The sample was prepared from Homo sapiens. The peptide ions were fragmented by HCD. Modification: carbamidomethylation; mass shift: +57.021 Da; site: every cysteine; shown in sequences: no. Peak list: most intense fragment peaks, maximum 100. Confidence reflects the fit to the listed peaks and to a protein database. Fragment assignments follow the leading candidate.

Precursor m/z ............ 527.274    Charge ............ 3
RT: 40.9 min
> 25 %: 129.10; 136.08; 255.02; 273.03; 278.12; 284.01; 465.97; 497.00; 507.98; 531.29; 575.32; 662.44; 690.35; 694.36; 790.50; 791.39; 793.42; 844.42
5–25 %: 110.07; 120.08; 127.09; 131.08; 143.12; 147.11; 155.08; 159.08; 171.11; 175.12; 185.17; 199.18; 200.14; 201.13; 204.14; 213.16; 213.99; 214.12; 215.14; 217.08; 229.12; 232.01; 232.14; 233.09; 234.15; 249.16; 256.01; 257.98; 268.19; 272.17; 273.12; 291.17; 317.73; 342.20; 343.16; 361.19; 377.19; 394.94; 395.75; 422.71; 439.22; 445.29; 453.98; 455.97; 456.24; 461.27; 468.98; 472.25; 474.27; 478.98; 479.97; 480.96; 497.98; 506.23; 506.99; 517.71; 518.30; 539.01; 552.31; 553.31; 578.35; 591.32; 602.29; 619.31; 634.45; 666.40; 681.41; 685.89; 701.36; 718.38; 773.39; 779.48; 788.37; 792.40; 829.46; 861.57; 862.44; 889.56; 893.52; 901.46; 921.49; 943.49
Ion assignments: 147.11 y1 +K; 204.14 y2 +G; 291.17 y3 +S; 461.27 y5 +GL; 518.30 y6 +G; 575.32 y7 +G; 690.35 y8 +D; 791.39 y9 +T; 862.44 y10 +A; 278.12 b2 +YN; 377.19 b3 +V; 506.23 b4 +E; 619.31 b5 +I; 718.38 b6 +V; 129.10 y1-H2O; 773.39 y9-H2O; 844.42 y10-H2O; 422.71 y10-H2O++; 943.49 y11-H2O; 472.25 y11-H2O++; 602.29 b5-NH3; 701.36 b6-NH3; 591.32 a5; 342.20 int. VEI; 343.16 int. NVE; 456.24 int. NVEI; 136.08 Y immonium
Best hit: YNVEIVATDGGGLSGK
Match confidence: 0.99
Residues the ladder does not order: Y1-N2, G12-L13